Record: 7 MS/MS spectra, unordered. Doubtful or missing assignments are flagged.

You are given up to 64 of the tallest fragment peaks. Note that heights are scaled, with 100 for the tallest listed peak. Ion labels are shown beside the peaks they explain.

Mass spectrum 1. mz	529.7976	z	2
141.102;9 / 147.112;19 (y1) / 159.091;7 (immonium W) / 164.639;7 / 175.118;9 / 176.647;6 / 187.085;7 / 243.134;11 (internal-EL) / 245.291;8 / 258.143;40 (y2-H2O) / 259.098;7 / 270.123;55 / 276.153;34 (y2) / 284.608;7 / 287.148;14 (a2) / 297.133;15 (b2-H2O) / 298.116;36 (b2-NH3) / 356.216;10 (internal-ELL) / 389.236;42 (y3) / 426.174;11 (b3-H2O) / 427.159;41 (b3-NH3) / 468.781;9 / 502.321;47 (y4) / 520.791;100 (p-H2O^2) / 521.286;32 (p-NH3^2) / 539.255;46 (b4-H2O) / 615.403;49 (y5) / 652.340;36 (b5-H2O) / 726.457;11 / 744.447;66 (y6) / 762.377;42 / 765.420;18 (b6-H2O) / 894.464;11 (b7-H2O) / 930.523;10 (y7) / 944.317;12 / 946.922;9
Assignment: QWELLLEK (prob. 99%)
Modifications: none
Formula: C50H79N11O14
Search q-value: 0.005
Protein: Spectrin alpha chain, non-erythrocytic 1 (SPTAN1, Q13813)

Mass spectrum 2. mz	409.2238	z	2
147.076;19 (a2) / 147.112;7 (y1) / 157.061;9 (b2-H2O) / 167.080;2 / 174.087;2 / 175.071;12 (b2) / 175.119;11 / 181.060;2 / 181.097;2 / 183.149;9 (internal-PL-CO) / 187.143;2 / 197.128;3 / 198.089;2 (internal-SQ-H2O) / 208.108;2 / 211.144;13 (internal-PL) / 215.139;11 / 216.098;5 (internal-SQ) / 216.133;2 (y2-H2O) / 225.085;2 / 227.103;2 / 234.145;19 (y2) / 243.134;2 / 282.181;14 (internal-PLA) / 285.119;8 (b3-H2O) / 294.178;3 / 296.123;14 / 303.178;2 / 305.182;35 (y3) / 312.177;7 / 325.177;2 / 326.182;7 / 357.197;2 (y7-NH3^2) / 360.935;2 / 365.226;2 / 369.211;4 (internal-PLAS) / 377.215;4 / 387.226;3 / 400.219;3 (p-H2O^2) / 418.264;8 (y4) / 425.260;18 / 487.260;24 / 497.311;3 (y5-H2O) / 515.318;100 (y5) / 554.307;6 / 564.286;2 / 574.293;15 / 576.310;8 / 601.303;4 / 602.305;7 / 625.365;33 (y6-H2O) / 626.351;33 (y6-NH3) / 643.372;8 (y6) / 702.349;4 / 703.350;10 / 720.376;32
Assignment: SSQPLASK (prob. 98%)
Modifications: none
Formula: C34H60N10O13
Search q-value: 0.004
Protein: High mobility group protein HMG-I/HMG-Y (HMGA1, P17096)

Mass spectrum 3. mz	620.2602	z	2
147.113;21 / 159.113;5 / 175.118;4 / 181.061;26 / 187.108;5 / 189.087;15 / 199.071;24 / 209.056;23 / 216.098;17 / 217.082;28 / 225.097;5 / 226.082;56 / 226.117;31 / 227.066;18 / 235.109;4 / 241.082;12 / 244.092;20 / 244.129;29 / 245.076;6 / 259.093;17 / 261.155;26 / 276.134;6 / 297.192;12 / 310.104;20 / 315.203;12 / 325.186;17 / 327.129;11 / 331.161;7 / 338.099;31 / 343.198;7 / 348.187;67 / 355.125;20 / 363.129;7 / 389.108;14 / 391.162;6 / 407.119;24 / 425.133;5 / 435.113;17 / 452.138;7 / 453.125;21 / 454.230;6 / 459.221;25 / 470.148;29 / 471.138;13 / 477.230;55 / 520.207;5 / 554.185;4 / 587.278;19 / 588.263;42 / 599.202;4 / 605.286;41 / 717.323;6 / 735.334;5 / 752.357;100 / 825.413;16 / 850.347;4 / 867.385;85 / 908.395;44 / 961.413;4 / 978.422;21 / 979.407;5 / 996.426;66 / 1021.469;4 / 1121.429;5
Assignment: unidentified

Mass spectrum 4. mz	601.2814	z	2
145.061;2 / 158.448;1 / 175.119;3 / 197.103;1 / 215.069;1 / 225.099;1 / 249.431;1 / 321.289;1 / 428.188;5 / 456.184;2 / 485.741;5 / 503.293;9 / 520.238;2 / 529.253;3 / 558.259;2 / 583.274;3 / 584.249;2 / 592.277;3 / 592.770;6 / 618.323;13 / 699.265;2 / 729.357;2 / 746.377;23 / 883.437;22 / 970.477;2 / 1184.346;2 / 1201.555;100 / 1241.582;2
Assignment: not identified

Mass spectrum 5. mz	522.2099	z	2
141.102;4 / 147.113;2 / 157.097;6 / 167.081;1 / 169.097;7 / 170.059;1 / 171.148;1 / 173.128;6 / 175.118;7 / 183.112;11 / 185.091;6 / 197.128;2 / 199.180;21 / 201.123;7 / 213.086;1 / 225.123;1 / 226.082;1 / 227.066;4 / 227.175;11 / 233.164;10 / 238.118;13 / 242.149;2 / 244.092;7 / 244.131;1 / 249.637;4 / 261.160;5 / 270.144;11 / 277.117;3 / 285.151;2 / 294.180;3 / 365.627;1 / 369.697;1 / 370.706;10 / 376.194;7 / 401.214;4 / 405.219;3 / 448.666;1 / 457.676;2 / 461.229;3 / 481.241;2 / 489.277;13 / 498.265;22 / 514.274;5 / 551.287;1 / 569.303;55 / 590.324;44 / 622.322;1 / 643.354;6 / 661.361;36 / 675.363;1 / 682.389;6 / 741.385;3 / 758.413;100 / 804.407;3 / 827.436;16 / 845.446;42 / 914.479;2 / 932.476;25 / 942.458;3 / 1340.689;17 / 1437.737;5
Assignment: not identified

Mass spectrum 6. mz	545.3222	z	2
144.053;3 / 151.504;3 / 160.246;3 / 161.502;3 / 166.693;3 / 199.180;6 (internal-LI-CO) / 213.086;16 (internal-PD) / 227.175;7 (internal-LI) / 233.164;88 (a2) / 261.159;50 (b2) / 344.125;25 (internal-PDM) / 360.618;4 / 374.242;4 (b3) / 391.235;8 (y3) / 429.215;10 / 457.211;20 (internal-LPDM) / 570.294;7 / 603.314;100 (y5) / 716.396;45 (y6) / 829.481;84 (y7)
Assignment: FLILPDMLK (prob. 80%)

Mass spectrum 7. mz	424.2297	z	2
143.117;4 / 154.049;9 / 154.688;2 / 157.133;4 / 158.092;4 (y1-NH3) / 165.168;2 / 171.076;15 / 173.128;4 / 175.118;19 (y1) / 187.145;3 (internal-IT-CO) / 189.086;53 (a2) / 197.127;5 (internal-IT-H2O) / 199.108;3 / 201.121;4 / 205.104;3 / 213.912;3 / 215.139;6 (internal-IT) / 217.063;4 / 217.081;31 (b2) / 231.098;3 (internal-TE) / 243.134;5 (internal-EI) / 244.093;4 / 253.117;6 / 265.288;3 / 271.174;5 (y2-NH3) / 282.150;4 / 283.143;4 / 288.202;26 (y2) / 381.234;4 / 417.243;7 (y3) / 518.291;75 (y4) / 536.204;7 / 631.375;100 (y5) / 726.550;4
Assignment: SEITELR (prob. 90%)
Modifications: none
Formula: C35H62N10O14
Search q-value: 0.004

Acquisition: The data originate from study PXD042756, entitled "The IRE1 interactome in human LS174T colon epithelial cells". The sample material stems from Homo sapiens. The proteins underwent trypsin digestion. Tandem mass spectra were obtained on Q Exactive. Fragments with a clear isotope pattern were recalculated as singly charged ions.